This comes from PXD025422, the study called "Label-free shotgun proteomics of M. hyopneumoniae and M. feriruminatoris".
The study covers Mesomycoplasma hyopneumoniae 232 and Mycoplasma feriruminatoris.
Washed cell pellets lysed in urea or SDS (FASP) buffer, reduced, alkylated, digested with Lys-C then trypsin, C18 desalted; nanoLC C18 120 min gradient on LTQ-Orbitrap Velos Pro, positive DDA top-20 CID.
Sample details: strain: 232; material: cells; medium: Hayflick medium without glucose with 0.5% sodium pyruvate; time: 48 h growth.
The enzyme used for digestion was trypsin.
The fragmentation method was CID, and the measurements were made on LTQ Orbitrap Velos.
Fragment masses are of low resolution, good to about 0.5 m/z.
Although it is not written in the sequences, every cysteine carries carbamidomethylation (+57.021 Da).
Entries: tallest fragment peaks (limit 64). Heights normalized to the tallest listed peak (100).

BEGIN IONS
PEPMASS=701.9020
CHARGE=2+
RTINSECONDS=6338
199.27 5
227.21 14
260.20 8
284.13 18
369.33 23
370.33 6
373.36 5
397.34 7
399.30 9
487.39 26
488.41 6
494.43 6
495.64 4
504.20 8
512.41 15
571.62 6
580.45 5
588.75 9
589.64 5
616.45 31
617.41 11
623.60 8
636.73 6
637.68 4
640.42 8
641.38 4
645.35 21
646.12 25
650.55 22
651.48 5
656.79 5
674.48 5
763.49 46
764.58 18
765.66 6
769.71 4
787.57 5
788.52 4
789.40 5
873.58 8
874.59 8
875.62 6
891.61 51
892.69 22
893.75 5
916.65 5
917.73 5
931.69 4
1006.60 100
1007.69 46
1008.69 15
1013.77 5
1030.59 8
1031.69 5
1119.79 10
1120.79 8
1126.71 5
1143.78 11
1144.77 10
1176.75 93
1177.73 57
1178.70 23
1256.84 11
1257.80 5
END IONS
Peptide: LLGLDQFENILK
Estimated confidence: 0.99
Modified residues: none
Elemental formula: C65H107N15O19
Cleavages seen: 11 of 11
Source protein: ABC3 transporter permease C-terminal domain-containing protein (mhp452, Q600K3)
Species: Mesomycoplasma hyopneumoniae
Neutral mass: 1401.789 Da
Ions assigned: 260.20 -> y2 | 373.36 -> y3 | 487.39 -> y4 | 616.45 -> y5 | 763.49 -> y6 | 891.61 -> y7 | 1006.60 -> y8 | 1119.79 -> y9 | 1176.75 -> y10 | 645.35 -> y11++ | 227.21 -> b2 | 397.34 -> b4 | 512.41 -> b5 | 640.42 -> b6 | 787.57 -> b7 | 916.65 -> b8 | 1030.59 -> b9 | 1143.78 -> b10 | 1256.84 -> b11 | 873.58 -> y7-H2O | 874.59 -> y7-NH3 | 494.43 -> b5-H2O | 1126.71 -> b10-NH3 | 199.27 -> a2 | 369.33 -> a4 | 488.41 -> y4 13C | 617.41 -> y5 13C | 641.38 -> b6 13C | 764.58 -> y6 13C | 892.69 -> y7 13C | 1007.69 -> y8 13C | 1031.69 -> b9 13C | 1120.79 -> y9 13C | 1144.77 -> b10 13C | 1177.73 -> y10 13C | 1257.80 -> b11 13C